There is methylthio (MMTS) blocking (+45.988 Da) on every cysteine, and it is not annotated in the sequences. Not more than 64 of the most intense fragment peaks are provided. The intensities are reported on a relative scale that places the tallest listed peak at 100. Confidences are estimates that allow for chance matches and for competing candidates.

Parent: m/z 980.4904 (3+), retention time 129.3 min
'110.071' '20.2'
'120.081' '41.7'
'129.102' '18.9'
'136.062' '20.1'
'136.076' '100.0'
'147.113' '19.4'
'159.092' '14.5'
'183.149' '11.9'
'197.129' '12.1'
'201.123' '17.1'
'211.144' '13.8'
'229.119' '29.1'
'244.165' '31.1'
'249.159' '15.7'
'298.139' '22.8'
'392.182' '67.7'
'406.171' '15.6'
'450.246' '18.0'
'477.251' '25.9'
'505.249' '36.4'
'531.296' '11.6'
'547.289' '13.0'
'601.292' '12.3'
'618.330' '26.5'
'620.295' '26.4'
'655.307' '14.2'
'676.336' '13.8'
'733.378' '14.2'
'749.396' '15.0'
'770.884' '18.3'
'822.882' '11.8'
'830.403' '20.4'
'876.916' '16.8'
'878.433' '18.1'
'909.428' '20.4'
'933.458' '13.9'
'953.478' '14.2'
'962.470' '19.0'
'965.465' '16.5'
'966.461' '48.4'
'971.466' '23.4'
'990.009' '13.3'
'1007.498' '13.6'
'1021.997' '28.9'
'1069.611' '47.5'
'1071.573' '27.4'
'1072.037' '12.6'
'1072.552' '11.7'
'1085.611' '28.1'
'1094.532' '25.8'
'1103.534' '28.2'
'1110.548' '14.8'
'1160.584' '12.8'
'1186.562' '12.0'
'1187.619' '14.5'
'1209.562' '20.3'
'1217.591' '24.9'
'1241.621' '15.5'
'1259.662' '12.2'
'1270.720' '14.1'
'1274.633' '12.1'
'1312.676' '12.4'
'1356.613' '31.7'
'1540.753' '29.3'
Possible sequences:
- LTALQAVTNFGAPAEVFDSEEAEVFQR, probability 90%
PTMs: none
Calculated monoisotopic mass: 2938.4349 Da
Matched intensity: 15%
Bond coverage: 7 of 26
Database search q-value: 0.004
Measured neutral mass: 2938.449 Da
Residues whose order the peaks leave open: L1-A12, P13-V16, F17-D18, A22-V24, F25-R27
Fragment annotation:
'110.071' '20.2' ?
'120.081' '41.7' imm. F
'129.102' '18.9' ?
'136.062' '20.1' ?
'136.076' '100.0' ?
'147.113' '19.4' ?
'159.092' '14.5' ?
'183.149' '11.9' ?
'197.129' '12.1' b2-H2O+
'201.123' '17.1' ?
'211.144' '13.8' ?
'229.119' '29.1' ?
'244.165' '31.1' ?
'249.159' '15.7' ?
'298.139' '22.8' ?
'392.182' '67.7' ?
'406.171' '15.6' ?
'450.246' '18.0' y3+
'477.251' '25.9' ?
'505.249' '36.4' ?
'531.296' '11.6' ?
'547.289' '13.0' ?
'601.292' '12.3' ?
'618.330' '26.5' ?
'620.295' '26.4' ?
'655.307' '14.2' ?
'676.336' '13.8' ?
'733.378' '14.2' ?
'749.396' '15.0' y6+
'770.884' '18.3' ?
'822.882' '11.8' ?
'830.403' '20.4' ?
'876.916' '16.8' y15++
'878.433' '18.1' y7+
'909.428' '20.4' ?
'933.458' '13.9' ?
'953.478' '14.2' ?
'962.470' '19.0' ?
'965.465' '16.5' ?
'966.461' '48.4' ?
'971.466' '23.4' ?
'990.009' '13.3' ?
'1007.498' '13.6' y8+
'1021.997' '28.9' ?
'1069.611' '47.5' ?
'1071.573' '27.4' ?
'1072.037' '12.6' ?
'1072.552' '11.7' ?
'1085.611' '28.1' ?
'1094.532' '25.8' y9+
'1103.534' '28.2' ?
'1110.548' '14.8' ?
'1160.584' '12.8' ?
'1186.562' '12.0' ?
'1187.619' '14.5' b12+
'1209.562' '20.3' ?
'1217.591' '24.9' ?
'1241.621' '15.5' ?
'1259.662' '12.2' ?
'1270.720' '14.1' ?
'1274.633' '12.1' ?
'1312.676' '12.4' ?
'1356.613' '31.7' y11+
'1540.753' '29.3' ?
Probable second peptide in the scan: LDYIDLYIIEM[Oxidation]PMAFKPGEEFYPK/3 at m/z 980.15, with 147.113 is y1+; 229.119 is b2+; 244.165 is y2+; 392.182 is b3+; 620.295 is b5+; 733.378 is b6+; 966.461 is y8+; 1241.621 is y10+; 1540.753 is y13+

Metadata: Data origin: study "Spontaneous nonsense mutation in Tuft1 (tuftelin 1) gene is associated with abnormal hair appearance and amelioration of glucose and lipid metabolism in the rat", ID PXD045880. The biological material was derived from Rattus norvegicus. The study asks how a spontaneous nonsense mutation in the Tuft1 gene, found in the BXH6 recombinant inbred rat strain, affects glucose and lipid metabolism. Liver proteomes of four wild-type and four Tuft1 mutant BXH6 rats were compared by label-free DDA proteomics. Sample conditions: strain: BXH6 recombinant inbred; material: liver; genotype: Tuft1 nonsense mutant. The protease used was trypsin. Data were collected with HCD fragmentation on Orbitrap Exploris 480.